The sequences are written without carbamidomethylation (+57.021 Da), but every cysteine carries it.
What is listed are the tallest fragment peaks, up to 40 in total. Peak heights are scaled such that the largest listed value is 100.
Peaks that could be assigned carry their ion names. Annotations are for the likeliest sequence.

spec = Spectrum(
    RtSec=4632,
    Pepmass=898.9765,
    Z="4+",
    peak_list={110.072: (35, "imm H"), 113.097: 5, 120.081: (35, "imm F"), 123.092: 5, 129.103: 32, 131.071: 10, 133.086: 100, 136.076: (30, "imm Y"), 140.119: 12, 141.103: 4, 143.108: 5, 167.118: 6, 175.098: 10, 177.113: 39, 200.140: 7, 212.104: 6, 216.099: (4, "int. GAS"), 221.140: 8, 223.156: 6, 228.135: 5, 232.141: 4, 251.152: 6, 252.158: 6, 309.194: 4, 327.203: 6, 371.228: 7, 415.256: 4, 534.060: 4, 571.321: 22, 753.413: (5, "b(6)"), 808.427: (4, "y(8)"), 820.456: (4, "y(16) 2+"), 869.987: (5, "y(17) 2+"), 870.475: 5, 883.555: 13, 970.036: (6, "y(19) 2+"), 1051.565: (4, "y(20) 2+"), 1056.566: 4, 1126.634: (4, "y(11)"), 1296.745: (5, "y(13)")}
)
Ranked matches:
1. QIHNFISTSTFSQYTVVDDIAVAK(+6)IDGASPLDK(+6) | speculative
Observed mass: 3591.877 Da

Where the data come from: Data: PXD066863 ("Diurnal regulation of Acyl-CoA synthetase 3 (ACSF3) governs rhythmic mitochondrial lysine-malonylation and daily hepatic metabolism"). This sample is of Mus musculus origin. Recorded for this sample: material: liver; genotype: Acsf3 knockdown (sh-Acsf3); time: 21 hour; extract: anti-malonyl-lysine antibody enrichment; spike-in: heavy SILAC liver reference mix. Peptides were produced with trypsin as the protease. How were the spectra acquired? On Orbitrap Exploris 480, using HCD.